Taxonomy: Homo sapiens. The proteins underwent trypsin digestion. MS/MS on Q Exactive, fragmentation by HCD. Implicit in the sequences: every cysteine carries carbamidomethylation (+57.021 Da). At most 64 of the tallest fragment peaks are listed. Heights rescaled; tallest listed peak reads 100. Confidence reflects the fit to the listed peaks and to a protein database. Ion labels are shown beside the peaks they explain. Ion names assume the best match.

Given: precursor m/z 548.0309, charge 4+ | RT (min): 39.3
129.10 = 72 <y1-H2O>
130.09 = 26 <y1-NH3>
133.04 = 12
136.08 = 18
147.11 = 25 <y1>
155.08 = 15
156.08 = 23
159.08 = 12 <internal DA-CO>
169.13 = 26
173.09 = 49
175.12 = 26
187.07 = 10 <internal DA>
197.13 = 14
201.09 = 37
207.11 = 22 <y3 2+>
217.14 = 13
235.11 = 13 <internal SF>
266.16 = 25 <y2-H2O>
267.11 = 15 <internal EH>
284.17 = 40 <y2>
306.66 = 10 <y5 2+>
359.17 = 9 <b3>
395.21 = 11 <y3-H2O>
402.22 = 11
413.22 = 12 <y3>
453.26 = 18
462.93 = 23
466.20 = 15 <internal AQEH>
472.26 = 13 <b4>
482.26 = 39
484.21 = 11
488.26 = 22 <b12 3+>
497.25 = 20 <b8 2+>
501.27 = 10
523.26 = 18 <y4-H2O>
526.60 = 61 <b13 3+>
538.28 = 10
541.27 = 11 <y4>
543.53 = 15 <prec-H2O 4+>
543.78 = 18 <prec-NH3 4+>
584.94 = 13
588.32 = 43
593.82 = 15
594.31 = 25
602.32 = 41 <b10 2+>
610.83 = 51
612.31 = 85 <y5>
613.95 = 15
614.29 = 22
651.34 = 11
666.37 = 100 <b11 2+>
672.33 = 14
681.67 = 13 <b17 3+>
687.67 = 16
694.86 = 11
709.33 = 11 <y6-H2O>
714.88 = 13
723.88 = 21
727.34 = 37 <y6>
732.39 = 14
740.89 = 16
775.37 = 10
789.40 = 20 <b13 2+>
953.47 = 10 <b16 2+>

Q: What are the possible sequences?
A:
- SDRLMSFRPIKMDAQEHK - 99%

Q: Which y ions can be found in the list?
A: y1, y2, y3, y4, y5 and y6.

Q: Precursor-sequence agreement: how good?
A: Theory gives m/z 548.0293; the error is then +2.9 ppm.

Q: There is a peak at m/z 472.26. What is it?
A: That's b4 at m/z 472.26, in other words the first 4 residues (SDRL), charge 1+.